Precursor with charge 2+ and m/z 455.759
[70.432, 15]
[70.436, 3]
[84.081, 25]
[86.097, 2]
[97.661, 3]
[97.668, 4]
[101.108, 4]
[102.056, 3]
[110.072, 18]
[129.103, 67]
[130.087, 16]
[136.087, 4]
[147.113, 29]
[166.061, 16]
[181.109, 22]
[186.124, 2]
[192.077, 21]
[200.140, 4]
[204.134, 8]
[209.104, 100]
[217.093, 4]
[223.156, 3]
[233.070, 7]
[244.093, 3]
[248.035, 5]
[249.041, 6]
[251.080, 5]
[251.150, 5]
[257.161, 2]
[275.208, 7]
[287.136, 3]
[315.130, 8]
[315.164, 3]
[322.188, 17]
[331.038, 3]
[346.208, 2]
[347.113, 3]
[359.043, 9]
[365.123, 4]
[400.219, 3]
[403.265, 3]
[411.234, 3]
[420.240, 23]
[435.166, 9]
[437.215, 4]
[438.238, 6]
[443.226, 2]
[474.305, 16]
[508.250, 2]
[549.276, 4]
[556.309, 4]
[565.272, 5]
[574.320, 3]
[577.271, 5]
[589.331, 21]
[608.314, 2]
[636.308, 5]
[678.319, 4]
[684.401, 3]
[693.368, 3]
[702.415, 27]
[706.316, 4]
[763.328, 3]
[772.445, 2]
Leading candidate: AHLDAGAKK (prob. 0.50); alternatively AHIDAGAKK (prob. 0.50)
I/L variants: identical fragment masses.
Neutral mass: 909.503 Da
Peaks accounted for, assuming the first: 84.081: immonium K-NH3 | 86.097: immonium L/I | 101.108: immonium K | 110.072: immonium H | 129.103: y1-H2O | 130.087: y1-NH3 | 147.113: y1 | 181.109: a2 | 200.140: AK internal | 209.104: b2 | 223.156: HL-CO internal | 244.093: DAG internal | 251.150: HL internal | 257.161: GAK internal | 275.208: y2 | 315.130: DAGA internal | 322.188: b3 | 403.265: y4 | 411.234: y8-H2O^2+ | 420.240: y8^2+ | 437.215: b4 | 474.305: y5 | 508.250: b5 | 565.272: b6 | 589.331: y6 | 608.314: a7 | 636.308: b7 | 684.401: y7-H2O | 702.415: y7

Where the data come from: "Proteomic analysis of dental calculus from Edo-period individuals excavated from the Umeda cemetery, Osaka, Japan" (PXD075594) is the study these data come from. Peptides were generated by digestion with trypsin. The measurements used Q Exactive Plus as the mass spectrometer and HCD for fragmentation.